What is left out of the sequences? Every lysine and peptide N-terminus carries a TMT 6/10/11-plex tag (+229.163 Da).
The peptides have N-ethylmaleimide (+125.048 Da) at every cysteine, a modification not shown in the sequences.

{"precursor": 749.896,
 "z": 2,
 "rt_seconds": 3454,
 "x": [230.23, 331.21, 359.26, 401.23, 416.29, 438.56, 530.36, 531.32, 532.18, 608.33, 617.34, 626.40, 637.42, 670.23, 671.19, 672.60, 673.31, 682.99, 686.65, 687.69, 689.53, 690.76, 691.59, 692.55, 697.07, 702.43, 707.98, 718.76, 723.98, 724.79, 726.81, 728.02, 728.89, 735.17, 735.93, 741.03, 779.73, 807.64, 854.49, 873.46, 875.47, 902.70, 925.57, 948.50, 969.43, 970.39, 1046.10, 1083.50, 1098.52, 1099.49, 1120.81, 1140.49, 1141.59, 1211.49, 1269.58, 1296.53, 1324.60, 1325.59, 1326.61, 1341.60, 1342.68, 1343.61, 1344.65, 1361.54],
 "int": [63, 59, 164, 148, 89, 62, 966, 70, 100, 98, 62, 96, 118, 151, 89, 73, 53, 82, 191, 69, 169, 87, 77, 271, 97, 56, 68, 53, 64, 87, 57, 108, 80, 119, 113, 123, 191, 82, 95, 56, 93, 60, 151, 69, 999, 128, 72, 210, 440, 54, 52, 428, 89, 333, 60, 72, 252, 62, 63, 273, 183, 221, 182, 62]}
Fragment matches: y3 (401.23), y4 (530.36), y6 (873.46), y8 (1083.50), y9 (1140.49), b1 (359.26), b2 (416.29), b4 (626.40), b5 (854.49), b6 (969.43), b7 (1098.52), b8 (1211.49), b9 (1324.60), b4-H2O (608.33), a1 (331.21), a9 (1296.53), prec-H2O 2+ (741.03), y4 iso1 (531.32), b6 iso1 (970.39), b7 iso1 (1099.49), y9 iso1 (1141.59), b9 iso1 (1325.59)
Ranked matches:
- EGPLCDELIR	99%
Modified residues: only the fixed ones | Molecular formula: C62[13C]4H108N15[15N]O21S | Share of listed intensity explained: 53% | Bonds covered: 8 of 9 | Source protein: 116 kDa U5 small nuclear ribonucleoprotein component (Eftud2, O08810) | Position in protein: 775-784

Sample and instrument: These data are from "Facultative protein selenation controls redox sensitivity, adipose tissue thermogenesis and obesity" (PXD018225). Source organism: Mus musculus. Enzyme: trypsin. Fragmentation by CID; spectra measured on LTQ Orbitrap Velos. Fragments were measured at unit resolution, so match them within 0.5 m/z.